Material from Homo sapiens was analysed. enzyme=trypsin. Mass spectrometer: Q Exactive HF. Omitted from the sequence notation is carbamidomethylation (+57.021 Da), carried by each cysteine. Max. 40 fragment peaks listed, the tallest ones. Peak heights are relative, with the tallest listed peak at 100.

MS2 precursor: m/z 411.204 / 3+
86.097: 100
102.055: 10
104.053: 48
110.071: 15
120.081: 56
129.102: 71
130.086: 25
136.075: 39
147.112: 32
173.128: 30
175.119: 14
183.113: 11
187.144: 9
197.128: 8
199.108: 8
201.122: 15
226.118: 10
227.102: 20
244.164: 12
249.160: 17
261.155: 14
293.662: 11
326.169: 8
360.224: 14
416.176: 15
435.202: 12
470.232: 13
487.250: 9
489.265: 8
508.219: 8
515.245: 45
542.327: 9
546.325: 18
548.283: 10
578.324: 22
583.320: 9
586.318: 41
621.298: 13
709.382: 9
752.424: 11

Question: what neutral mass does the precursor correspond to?
1230.590 Da [(m/z − 1.00728) × 3].

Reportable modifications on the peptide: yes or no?
No, there is none to report.

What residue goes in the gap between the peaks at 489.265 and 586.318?
The observed gap, 97.053, agrees with the residue mass of proline (P), 97.053.

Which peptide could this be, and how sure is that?
DGKDVMPEVNK
Confidence: near certain, 99%
Competing matches: none

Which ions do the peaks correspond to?
129.102 (y1-H2O), 104.053 (imm(M)), 515.245 (b5), 586.318 (y5), 147.112 (y1), 130.086 (y1-NH3), 416.176 (b4), 261.155 (y2), 360.224 (y3), 293.662 (y5++), 102.055 (imm(E)), 487.250 (a5), 489.265 (y4), 326.169 (int. PEV)

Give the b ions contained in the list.
b4 and b5.